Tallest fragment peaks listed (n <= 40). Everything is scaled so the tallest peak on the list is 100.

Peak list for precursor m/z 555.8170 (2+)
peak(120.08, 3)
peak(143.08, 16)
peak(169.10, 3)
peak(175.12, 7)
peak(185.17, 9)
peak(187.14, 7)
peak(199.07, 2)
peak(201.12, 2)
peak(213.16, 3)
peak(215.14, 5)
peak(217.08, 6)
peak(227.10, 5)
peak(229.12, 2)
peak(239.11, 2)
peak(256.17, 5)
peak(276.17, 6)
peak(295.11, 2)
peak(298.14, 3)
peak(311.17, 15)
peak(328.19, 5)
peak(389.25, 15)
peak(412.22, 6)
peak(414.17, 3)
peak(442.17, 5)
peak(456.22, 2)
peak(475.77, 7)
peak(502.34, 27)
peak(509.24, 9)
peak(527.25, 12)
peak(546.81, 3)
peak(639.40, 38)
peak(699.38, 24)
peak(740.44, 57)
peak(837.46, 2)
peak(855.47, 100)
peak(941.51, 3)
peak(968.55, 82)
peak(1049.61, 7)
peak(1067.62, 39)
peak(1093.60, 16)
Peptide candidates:
#1 (+43.01)-VLDTHLLTR, strong, 85%
#2 another sequence or form, very weak, 15%
Elemental formula: C48H83N15O15
Precursor error: +0.1 ppm
Bond coverage: 8 of 8
Source protein: Elongation factor 1-gamma (LOC113496222, A0A7E5VSE4)
Protein positions: 139-147
Organism: Trichoplusia ni
What each peak is:
b1 143.08
y1 175.12
internal LT-CO 187.14
internal DT-H2O 199.07
internal LD-CO 201.12
internal LT 215.14
internal DT 217.08
internal LD 229.12
internal TH 239.11
b2 256.17
y2 276.17
y3 389.25
y8-H2O^2 475.77
y4 502.34
prec-H2O^2 546.81
y5 639.40
y6 740.44
y7-H2O 837.46
y7 855.47
y8 968.55

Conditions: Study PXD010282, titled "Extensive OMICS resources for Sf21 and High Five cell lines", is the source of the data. Species listed for the study: Spodoptera frugiperda and Trichoplusia ni. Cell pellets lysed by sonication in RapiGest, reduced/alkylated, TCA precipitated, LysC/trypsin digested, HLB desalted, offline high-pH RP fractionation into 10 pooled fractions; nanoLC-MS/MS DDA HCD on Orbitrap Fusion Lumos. Sample details: strain: High Five; material: cells; extract: tryptic peptides, high pH reversed-phase prefractionated; method: MaxQuant Andromeda peak list, HCD FTMS. Enzymatic digestion was performed using trypsin. Fragment m/z values are singly charged equivalents where a charge could be assigned, and as recorded otherwise.